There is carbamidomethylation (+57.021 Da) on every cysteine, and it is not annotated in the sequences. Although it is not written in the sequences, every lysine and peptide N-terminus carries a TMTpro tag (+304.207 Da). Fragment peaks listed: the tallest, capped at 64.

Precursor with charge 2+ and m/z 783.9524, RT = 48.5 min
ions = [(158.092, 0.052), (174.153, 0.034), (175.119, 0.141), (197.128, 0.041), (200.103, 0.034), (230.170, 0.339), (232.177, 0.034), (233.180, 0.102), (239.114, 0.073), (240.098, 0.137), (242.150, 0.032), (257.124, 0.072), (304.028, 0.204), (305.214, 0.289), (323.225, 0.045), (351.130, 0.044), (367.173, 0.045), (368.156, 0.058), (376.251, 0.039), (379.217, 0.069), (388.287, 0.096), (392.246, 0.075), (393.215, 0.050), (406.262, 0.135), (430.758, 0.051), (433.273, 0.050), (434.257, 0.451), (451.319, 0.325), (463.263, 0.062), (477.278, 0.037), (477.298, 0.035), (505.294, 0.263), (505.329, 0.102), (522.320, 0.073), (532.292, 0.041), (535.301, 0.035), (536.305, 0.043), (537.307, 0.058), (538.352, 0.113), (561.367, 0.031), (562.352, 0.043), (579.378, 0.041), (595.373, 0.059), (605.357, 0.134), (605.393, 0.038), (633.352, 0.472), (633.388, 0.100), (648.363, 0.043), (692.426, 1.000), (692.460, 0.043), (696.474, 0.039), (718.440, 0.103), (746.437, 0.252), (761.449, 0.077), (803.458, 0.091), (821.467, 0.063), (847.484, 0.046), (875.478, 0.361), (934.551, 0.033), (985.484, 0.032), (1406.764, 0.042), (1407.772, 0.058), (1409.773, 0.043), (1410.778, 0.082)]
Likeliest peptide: EAQLEPGSK, probability 99%
Modifications: only the fixed ones
Elemental formula: C56[13C]14H117N13[15N]4O22
Bonds covered: 8 of 8
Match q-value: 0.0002
Neutral mass: 1565.890 Da
Residues the ladder does not order: none
Identified fragments:
- 451.319: y1
- 538.352: y2
- 595.373: y3
- 692.426: y4
- 821.467: y5
- 934.551: y6
- 434.257: b1
- 505.294: b2
- 633.352: b3
- 746.437: b4
- 875.478: b5
- 803.458: y5-H2O
- 406.262: a1
- 477.298: a2
- 605.357: a3
- 718.440: a4
- 847.484: a5
- 200.103: int AQ
- 242.150: int QL
- 305.214: whole tag

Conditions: This one is from Rattus norvegicus. Experimental condition: strain: Wistar (RjHan:WI), male; material: liver; fraction: 2. Digestion enzyme: trypsin. How were the spectra acquired? On Q Exactive HF, using HCD.